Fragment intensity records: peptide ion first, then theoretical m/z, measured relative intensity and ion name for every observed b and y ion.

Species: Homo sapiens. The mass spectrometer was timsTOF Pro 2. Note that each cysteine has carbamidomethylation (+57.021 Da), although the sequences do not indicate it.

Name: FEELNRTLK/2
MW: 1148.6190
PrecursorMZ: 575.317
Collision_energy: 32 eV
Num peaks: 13
260.197 9 y2
277.118 32 b2
361.245 15 y3
406.161 17 b3
517.346 22 y4
519.245 35 b4
631.389 53 y5
744.473 42 y6
789.389 27 b6
873.515 100 y7
890.437 39 b7
1002.558 34 y8
1003.521 37 b8

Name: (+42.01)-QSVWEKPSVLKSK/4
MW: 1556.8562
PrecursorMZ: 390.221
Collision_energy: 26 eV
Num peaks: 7
234.145 90 y2
362.240 59 y3
475.324 87 y4
542.277 100 b9²⁺
574.392 80 y5
672.299 30 b5
984.479 90 b8

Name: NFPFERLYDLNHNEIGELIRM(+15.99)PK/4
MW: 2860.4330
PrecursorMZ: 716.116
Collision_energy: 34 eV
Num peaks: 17
262.119 61 b2
387.239 61 y6²⁺
601.334 100 y10²⁺
658.356 60 y11²⁺
660.386 28 y5
726.885 58 y12²⁺
791.383 49 b6
830.897 50 b13²⁺
840.448 96 y14²⁺
904.468 83 b7
959.534 31 y8
1044.992 58 b17²⁺
1114.086 44 y18²⁺
1182.558 37 b9
1295.642 11 b10
1452.763 41 y12
1566.806 32 y13

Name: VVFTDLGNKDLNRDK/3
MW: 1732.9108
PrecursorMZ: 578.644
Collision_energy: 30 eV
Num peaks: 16
262.140 10 y2
530.281 14 y9²⁺
532.284 9 y4
586.823 20 y10²⁺
601.824 22 b11²⁺
644.336 55 y11²⁺
645.368 9 y5
694.860 52 y12²⁺
732.393 11 b7
760.395 19 y6
768.394 100 y13²⁺
817.928 21 y14²⁺
888.490 9 y7
1002.533 12 y8
1059.554 11 y9
1287.665 6 y11

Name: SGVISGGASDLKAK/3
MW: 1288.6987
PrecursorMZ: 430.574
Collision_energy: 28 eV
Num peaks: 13
346.245 76 y3
423.738 100 y9²⁺
444.245 70 b5
459.329 27 y4
467.254 86 y10²⁺
574.356 63 y5
661.388 89 y6
716.357 54 b9
732.425 41 y7
789.446 57 y8
846.468 65 y9
933.500 73 y10
1046.584 17 y11